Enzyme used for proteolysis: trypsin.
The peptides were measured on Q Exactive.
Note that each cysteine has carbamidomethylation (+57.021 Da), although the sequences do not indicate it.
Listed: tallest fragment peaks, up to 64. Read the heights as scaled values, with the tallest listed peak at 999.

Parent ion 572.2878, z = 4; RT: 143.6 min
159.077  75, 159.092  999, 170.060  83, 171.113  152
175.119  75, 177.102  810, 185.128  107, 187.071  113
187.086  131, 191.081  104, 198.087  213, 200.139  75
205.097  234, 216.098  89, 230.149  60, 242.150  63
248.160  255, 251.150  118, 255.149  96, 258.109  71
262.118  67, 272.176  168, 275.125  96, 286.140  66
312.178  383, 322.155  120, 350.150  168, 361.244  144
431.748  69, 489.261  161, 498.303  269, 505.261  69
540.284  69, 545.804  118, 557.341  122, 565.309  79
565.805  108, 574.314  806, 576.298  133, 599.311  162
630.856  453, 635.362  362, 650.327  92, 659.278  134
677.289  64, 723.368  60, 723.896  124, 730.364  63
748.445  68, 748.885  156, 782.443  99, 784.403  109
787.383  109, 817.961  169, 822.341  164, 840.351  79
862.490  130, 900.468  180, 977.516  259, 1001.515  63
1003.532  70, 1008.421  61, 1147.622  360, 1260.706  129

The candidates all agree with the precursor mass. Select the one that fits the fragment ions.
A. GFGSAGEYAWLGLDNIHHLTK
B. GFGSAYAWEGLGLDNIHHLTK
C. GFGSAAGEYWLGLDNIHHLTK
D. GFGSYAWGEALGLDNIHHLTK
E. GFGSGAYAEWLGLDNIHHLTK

Choose C, GFGSAAGEYWLGLDNIHHLTK.

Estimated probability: 99%
Explained peaks:
  159.077 int(SA)
  159.092 immonium W
  171.113 int(LG)
  177.102 a2
  187.071 int(GE)
  187.086 b2-H2O
  198.087 int(GSA-H2O)
  205.097 b2
  216.098 int(GSA)
  230.149 y2-H2O
  248.160 y2
  251.150 int(IH)
  258.109 int(AGE)
  262.118 b3
  275.125 int(HH)
  286.140 int(GLD)
  322.155 int(YW-CO)
  350.150 int(YW)
  361.244 y3
  431.748 y7(2+)
  489.261 y8(2+)
  498.303 y4
  545.804 y9(2+)
  565.309 y10-H2O(2+)
  565.805 y10-NH3(2+)
  574.314 y10(2+)
  599.311 y15(3+)
  630.856 y11(2+)
  635.362 y5
  659.278 b8-H2O
  677.289 b8
  723.896 y12(2+)
  748.445 y6
  822.341 b9-H2O
  840.351 b9
  862.490 y7
  977.516 y8
  1008.421 b10-H2O
  1147.622 y10
  1260.706 y11